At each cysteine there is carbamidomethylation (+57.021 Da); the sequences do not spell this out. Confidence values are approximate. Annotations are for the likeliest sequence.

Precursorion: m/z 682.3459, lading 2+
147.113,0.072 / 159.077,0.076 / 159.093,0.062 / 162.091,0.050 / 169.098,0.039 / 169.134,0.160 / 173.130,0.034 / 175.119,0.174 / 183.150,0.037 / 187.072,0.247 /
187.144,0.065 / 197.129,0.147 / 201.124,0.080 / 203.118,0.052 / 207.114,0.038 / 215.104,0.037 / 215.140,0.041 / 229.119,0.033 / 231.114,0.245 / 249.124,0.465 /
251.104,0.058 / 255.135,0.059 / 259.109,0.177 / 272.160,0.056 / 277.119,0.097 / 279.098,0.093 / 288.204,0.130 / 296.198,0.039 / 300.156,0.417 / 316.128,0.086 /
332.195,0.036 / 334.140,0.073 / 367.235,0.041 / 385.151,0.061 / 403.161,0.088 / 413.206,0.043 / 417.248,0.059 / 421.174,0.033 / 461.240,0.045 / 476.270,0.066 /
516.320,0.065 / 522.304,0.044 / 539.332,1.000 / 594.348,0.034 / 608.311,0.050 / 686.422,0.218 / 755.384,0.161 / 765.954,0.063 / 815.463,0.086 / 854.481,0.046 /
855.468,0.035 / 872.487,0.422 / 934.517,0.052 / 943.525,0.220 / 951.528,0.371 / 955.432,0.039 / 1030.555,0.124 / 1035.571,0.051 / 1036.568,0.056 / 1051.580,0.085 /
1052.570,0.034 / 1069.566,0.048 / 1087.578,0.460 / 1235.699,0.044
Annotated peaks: [(159.077, "internal SA"), (175.119, "y_1"), (187.072, "internal GE"), (201.124, "internal VE-CO"), (229.119, "internal VE"), (249.124, "a_2"), (259.109, "b_2-H2O"), (277.119, "b_2"), (288.204, "y_2"), (300.156, "internal EGL"), (316.128, "b_3-H2O"), (334.140, "b_3"), (403.161, "b_4-H2O"), (417.248, "y_3"), (421.174, "b_4"), (516.320, "y_4"), (686.422, "y_6"), (815.463, "y_7"), (854.481, "y_8-H2O"), (855.468, "y_8-NH3"), (872.487, "y_8"), (943.525, "y_9"), (1030.555, "y_10"), (1069.566, "y_11-H2O"), (1087.578, "y_11")]
Peptide matches:
1. [Acetyl]-SFGSAGEGLVELR, probability 0.70

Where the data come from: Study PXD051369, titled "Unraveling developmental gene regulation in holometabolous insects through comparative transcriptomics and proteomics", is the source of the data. Sample organism: Bombyx mori. Sample details: material: whole animal; time: pupa, day 3 post-pupation; stage: pupa. Digestion enzyme: trypsin. Setup: Orbitrap Exploris 480, HCD.